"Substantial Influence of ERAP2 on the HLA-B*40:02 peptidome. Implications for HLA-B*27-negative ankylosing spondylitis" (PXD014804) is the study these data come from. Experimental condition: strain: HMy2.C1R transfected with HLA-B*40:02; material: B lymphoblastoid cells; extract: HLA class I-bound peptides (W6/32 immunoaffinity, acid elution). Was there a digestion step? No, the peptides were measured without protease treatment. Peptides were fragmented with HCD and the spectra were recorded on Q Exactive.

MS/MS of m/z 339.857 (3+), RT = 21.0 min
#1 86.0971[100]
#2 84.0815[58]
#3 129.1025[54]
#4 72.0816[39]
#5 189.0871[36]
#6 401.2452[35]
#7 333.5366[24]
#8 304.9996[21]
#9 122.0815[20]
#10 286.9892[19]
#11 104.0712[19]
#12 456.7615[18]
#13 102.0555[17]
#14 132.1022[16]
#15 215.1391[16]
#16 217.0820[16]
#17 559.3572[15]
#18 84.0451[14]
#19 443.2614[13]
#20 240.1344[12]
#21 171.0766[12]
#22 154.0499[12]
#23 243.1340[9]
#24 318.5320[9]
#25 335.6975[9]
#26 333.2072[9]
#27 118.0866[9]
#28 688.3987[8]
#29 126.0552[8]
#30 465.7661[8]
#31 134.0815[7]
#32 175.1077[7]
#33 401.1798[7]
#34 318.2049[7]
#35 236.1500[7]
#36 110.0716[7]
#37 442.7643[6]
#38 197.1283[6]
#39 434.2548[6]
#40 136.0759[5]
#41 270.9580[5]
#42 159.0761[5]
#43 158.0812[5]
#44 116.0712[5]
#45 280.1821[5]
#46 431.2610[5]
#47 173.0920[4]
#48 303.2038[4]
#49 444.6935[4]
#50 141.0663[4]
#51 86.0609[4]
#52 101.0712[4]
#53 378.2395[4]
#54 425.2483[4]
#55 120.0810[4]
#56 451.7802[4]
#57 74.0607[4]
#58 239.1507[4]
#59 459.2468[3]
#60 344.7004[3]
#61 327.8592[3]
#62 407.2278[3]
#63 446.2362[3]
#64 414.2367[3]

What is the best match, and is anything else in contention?
SELEKQKGV - very strong, 99%

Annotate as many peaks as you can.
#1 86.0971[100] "Imm-L/I"
#2 84.0815[58] "Imm-K-NH3"
#3 129.1025[54] "n/a"
#4 72.0816[39] "Imm-V"
#5 189.0871[36] "a_2"
#6 401.2452[35] "y_7++"
#7 333.5366[24] "n/a"
#8 304.9996[21] "n/a"
#9 122.0815[20] "n/a"
#10 286.9892[19] "n/a"
#11 104.0712[19] "n/a"
#12 456.7615[18] "y_8-H2O++"
#13 102.0555[17] "Imm-E"
#14 132.1022[16] "n/a"
#15 215.1391[16] "n/a"
#16 217.0820[16] "b_2"
#17 559.3572[15] "y_5"
#18 84.0451[14] "Imm-E-H2O"
#19 443.2614[13] "n/a"
#20 240.1344[12] "n/a"
#21 171.0766[12] "n/a"
#22 154.0499[12] "n/a"
#23 243.1340[9] "n/a"
#24 318.5320[9] "n/a"
#25 335.6975[9] "y_6-H2O++"
#26 333.2072[9] "n/a"
#27 118.0866[9] "y_1"
#28 688.3987[8] "y_6"
#29 126.0552[8] "n/a"
#30 465.7661[8] "y_8++"
#31 134.0815[7] "n/a"
#32 175.1077[7] "y_2"
#33 401.1798[7] "n/a"
#34 318.2049[7] "n/a"
#35 236.1500[7] "n/a"
#36 110.0716[7] "n/a"
#37 442.7643[6] "n/a"
#38 197.1283[6] "n/a"
#39 434.2548[6] "n/a"
#40 136.0759[5] "n/a"
#41 270.9580[5] "n/a"
#42 159.0761[5] "n/a"
#43 158.0812[5] "n/a"
#44 116.0712[5] "n/a"
#45 280.1821[5] "y_5++"
#46 431.2610[5] "y_4"
#47 173.0920[4] "n/a"
#48 303.2038[4] "y_3"
#49 444.6935[4] "n/a"
#50 141.0663[4] "n/a"
#51 86.0609[4] "n/a"
#52 101.0712[4] "Imm-Q"
#53 378.2395[4] "n/a"
#54 425.2483[4] "n/a"
#55 120.0810[4] "n/a"
#56 451.7802[4] "n/a"
#57 74.0607[4] "n/a"
#58 239.1507[4] "n/a"
#59 459.2468[3] "n/a"
#60 344.7004[3] "y_6++"
#61 327.8592[3] "n/a"
#62 407.2278[3] "n/a"
#63 446.2362[3] "n/a"
#64 414.2367[3] "y_4-NH3"

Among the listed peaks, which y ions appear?
y1, y2, y3, y4, y5, y6, y7 and y8.

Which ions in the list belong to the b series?
b2.

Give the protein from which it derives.
IQ motif and SEC7 domain-containing protein 1 (IQSEC1, Q6DN90), residues 874 to 882.

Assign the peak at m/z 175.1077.
m/z 175.1077 is due to y_2, that is, the last 2 residues (GV), charge 1+.